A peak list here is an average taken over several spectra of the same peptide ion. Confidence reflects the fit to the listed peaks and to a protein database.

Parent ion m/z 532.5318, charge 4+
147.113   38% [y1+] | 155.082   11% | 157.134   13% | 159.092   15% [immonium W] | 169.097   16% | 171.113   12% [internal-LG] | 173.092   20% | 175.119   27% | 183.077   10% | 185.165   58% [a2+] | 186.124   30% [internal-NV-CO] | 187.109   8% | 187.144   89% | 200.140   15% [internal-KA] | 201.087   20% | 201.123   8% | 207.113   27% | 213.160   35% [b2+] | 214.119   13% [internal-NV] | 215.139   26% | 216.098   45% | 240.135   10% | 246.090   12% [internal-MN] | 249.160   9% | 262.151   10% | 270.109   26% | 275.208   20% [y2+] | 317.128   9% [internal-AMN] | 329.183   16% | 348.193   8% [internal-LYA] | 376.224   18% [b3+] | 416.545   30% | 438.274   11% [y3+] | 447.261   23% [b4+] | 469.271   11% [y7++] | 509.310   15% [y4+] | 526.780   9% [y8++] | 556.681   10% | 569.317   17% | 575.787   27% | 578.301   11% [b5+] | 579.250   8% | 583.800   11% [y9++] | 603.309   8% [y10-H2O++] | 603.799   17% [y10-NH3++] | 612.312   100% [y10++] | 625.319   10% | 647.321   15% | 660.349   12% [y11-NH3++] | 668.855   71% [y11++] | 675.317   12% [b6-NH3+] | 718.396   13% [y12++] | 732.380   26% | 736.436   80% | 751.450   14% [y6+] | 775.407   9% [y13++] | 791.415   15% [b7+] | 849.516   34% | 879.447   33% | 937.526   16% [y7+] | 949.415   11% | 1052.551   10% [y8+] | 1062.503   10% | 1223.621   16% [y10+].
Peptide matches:
1. VLYAMNVLGNDWNKAYKK, probability 0.99
Mods: none; Matched intensity: 49%; Source protein: DNA gyrase subunit A (gyrA, P0AES4)

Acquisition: Organism(s): Escherichia coli. Fragmentation type: HCD.